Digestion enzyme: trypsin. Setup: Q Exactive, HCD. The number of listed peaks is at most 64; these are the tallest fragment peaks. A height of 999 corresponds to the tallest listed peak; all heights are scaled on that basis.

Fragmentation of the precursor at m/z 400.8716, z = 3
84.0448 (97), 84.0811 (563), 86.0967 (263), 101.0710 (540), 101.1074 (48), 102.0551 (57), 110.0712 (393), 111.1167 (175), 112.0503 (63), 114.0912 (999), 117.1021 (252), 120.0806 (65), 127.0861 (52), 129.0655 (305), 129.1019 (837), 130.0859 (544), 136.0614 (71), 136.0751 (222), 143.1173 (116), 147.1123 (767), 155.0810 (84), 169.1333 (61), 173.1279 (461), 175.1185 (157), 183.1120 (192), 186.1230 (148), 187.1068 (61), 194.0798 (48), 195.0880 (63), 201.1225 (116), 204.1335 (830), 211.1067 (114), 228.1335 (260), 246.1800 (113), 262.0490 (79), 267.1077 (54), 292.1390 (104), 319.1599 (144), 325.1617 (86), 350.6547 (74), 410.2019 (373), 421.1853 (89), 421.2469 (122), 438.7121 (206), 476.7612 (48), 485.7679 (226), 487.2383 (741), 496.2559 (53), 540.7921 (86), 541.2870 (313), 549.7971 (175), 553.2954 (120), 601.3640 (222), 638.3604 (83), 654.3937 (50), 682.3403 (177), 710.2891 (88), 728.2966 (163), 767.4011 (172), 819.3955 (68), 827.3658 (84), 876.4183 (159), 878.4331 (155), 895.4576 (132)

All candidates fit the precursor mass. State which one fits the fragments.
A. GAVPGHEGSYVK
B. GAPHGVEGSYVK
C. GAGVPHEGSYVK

The answer is A, GAVPGHEGSYVK. Looking at matched b and y ions, we get 11 for A, 5 for B and 7 for C.

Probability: 99%
Assigned peaks: 147.1123 [y1+] | 246.1800 [y2+] | 553.2954 [y5+] | 682.3403 [y6+] | 819.3955 [y7+] | 410.2019 [y7++] | 876.4183 [y8+] | 438.7121 [y8++] | 487.2383 [y9++] | 325.1617 [y9+++] | 129.0655 [b2+] | 228.1335 [b3+] | 129.1019 [y1-H2O+] | 130.0859 [y1-NH3+] | 101.0710 [a2+] | 292.1390 [int PGH] | 84.0448 [immonium E-H2O] | 84.0811 [immonium K-NH3] | 101.1074 [immonium K] | 102.0551 [immonium E] | 110.0712 [immonium H] | 136.0751 [immonium Y]